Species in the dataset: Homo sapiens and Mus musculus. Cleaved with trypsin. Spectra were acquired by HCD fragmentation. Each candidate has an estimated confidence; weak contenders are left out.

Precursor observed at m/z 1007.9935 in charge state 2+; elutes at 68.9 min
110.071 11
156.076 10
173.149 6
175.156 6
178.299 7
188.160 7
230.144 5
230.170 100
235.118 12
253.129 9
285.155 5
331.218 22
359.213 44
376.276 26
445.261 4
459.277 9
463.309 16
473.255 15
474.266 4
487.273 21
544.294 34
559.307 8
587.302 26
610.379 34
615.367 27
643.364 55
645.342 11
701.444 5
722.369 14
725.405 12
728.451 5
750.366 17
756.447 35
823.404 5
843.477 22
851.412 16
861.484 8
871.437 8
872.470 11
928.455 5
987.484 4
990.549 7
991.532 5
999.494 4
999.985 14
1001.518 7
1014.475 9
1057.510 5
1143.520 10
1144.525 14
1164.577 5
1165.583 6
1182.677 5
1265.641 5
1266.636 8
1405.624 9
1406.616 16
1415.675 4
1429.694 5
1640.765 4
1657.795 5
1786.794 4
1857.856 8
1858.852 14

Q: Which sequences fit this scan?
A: [TMT6plex]-ENNYTYEFDFSK[TMT6plex]
Posterior probability: 99%

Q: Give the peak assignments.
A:
intact tag: 230.170
a1+: 331.218
b1+: 359.213
y1+: 376.276
a2+: 445.261
y2+: 463.309
b2+: 473.255
a3+: 559.307
b3+: 587.302
y3+: 610.379
a4+: 722.369
y4+: 725.405
b4+: 750.366
b5+: 851.412
y5+: 872.470
prec-NH3++: 999.494
y6+: 1001.518
b6+: 1014.475
b7+: 1143.520
b7+ isotope: 1144.525
y7+: 1164.577
y7+ isotope: 1165.583
y8+: 1265.641
y8+ isotope: 1266.636
b9+: 1405.624

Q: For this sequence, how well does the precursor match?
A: Calculated m/z 1007.9936 implies an error of -0.1 ppm.

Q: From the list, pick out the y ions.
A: y1, y2, y3, y4, y5, y6, y7 and y8.

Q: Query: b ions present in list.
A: b1, b2, b3, b4, b5, b6, b7 and b9.

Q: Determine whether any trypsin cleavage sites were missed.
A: The peptide contains none.